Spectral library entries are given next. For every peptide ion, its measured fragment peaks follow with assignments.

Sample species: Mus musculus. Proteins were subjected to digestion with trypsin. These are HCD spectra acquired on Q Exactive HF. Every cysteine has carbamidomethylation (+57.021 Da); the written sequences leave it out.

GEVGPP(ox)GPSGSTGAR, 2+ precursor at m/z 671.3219
127.087 16 int GP-CO
136.076 4
155.082 13 int GP
159.077 6 a2
171.076 6 int P(ox)G
175.119 8 y1
187.072 18 b2
242.115 5 int GPS
242.150 9
256.130 5
260.161 14
268.129 8 b3-H2O
286.143 4 b3
325.155 4 b4-H2O
384.706 4
385.208 4
412.221 19
430.231 100
451.720 14 y10²⁺
499.263 7
500.248 92 y11²⁺
513.756 5
528.759 19 y12²⁺
543.317 6
627.360 11
653.375 5
654.364 5
732.366 14 y8
734.337 6
766.388 9
767.389 11
768.402 7
789.386 12 y9
815.441 9
826.417 4
833.396 4
902.435 49 y10
999.488 18 y11
1008.497 12
1056.507 15 y12
Chance of being right: 90%